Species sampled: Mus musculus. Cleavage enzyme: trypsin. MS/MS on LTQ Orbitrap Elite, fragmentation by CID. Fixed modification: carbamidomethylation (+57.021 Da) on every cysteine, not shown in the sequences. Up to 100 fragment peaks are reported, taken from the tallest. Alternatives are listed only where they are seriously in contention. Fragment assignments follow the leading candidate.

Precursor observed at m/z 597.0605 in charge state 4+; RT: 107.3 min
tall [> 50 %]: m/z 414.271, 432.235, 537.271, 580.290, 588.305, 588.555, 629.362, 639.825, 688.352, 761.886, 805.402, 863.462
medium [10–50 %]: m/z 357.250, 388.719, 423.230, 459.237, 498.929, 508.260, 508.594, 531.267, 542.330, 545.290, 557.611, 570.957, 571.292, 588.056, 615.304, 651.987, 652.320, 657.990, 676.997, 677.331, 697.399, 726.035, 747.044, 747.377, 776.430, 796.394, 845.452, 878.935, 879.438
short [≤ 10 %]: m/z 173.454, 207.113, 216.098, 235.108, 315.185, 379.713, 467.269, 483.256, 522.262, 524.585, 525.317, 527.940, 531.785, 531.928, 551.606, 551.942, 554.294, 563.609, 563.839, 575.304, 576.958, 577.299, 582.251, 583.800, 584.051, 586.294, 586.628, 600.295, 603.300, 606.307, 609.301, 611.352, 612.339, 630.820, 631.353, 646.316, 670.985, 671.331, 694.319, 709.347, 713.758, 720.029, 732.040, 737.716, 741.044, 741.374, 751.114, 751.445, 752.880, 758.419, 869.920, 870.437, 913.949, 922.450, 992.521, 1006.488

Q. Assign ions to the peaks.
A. 357.250 = y3 +PLK, 414.271 = y4 +G, 542.330 = y5 +Q, 629.362 = y6 +S, 315.185 = y6²⁺, 776.430 = y7 +F, 388.719 = y7²⁺, 863.462 = y8 +S, 432.235 = y8²⁺, 554.294 = y10²⁺ +PF, 563.609 = y15³⁺, 697.399 = b7, 467.269 = b9²⁺ +VH, 531.785 = b10²⁺ +E, 575.304 = b11²⁺ +S, 639.825 = b12²⁺ +E, 688.352 = b13²⁺ +P, 459.237 = b13³⁺, 761.886 = b14²⁺ +F, 508.260 = b14³⁺, 805.402 = b15²⁺ +S, 537.271 = b15³⁺, 878.935 = b16²⁺ +F, 586.294 = b16³⁺, 922.450 = b17²⁺ +S, 615.304 = b17³⁺, 657.990 = b18³⁺ +Q, 676.997 = b19³⁺ +G, 709.347 = b20³⁺ +P, 747.044 = b21³⁺ +L, 611.352 = y6-H2O, 612.339 = y6-NH3, 758.419 = y7-H2O, 379.713 = y7-H2O²⁺, 845.452 = y8-H2O, 423.230 = y8-H2O²⁺, 992.521 = y9-H2O, 545.290 = y10-H2O²⁺, 630.820 = b12-H2O²⁺, 752.880 = b14-H2O²⁺, 796.394 = b15-H2O²⁺, 1006.488 = b19-NH3²⁺, 207.113 = int FS-CO, 216.098 = int SQ, 235.108 = int FS, 694.319 = int PFSFSQ, 508.594 = b14³⁺+i, 586.628 = b16³⁺+i, 677.331 = b19³⁺+i, 747.377 = b21³⁺+i, 879.438 = b16²⁺+i

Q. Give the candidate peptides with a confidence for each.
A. IRGAALDVHESEPFSFSQGPLK
Match confidence: 0.99
Lower-ranked matches: none in contention